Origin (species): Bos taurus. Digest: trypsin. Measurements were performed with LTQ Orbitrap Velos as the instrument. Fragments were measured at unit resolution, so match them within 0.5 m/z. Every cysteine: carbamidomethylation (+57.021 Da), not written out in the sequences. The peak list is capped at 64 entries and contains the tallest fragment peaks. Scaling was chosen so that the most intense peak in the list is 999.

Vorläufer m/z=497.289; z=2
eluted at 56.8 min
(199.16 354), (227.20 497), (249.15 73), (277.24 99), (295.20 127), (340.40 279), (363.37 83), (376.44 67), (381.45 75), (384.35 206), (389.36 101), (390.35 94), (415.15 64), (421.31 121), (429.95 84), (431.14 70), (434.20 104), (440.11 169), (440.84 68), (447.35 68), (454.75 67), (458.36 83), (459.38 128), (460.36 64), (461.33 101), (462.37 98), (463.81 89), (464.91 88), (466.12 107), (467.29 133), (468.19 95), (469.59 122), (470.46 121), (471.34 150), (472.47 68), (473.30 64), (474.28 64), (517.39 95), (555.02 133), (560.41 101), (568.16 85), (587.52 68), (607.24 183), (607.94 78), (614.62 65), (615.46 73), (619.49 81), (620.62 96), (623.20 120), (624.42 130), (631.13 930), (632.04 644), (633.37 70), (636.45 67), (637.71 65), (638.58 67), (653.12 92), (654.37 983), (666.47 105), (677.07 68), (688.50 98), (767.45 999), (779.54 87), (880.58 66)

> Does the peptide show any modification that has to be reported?
No, nothing to report.

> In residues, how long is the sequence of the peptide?
Residues: 9.

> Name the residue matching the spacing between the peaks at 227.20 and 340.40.
The interval measures 113.20 and matches leucine or isoleucine (L/I), residue mass 113.08.

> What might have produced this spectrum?
1. LLLTYGASR 95%

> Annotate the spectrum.
277.24 (y5++) | 654.37 (y6+) | 767.45 (y7+) | 384.35 (y7++) | 880.58 (y8+) | 440.84 (y8++) | 227.20 (b2+) | 340.40 (b3+) | 636.45 (y6-H2O+) | 199.16 (a2+) | 633.37 (a6+)

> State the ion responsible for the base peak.
m/z 767.45 is identified as y7+, representing the last 7 residues (LTYGASR), charge 1+.

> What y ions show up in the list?
y5, y6, y7 and y8.